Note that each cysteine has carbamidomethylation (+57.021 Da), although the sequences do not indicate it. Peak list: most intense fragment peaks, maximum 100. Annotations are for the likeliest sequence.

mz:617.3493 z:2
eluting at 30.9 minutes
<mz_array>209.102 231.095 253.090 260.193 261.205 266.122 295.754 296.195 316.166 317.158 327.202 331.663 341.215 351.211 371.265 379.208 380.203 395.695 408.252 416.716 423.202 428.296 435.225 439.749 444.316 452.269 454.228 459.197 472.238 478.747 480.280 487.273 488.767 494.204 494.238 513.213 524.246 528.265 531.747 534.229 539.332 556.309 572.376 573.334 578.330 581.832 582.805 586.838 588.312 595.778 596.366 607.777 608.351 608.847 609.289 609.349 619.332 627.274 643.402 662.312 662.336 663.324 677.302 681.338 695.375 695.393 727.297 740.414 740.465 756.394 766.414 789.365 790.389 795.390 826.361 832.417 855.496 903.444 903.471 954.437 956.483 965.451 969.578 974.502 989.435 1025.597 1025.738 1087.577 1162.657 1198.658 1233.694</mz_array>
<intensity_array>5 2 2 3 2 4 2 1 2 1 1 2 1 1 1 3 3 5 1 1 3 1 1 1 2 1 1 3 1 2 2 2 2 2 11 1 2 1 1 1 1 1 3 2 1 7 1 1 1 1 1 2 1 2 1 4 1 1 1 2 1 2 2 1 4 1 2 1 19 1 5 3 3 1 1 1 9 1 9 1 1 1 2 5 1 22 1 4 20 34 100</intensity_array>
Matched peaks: y2 260.193; y4 444.316; y5 572.376; y6 643.402; y7 740.465; y8 855.496; y10 1025.597; y11 1162.657; y11²⁺ 581.832; b2 209.102; b3 266.122; b4 379.208; b5 494.238; b7 662.336; b7²⁺ 331.663; b8 790.389; b8²⁺ 395.695; b9 903.471; b10 974.502; b11 1087.577; b10-H2O 956.483; b10-H2O²⁺ 478.747; a4 351.211; prec-H2O²⁺ 608.351; prec-NH3²⁺ 608.847; prec 1233.694
Proposed peptides:
- AHGLDPAQLALK | 99%
Modified residues: none | Molecular formula: C55H92N16O16 | Monoisotopic mass: 1232.6877 Da | Precursor mass error: -3.0 ppm | Explained intensity: 64% | Taxon: Caulobacter vibrioides | Residues the ladder does not order: none

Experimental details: The sample comes from Caulobacter vibrioides NA1000. Sample details: strain: NA1000; medium: PYE. Protein digestion was performed with trypsin. For these measurements the instrument was timsTOF Pro.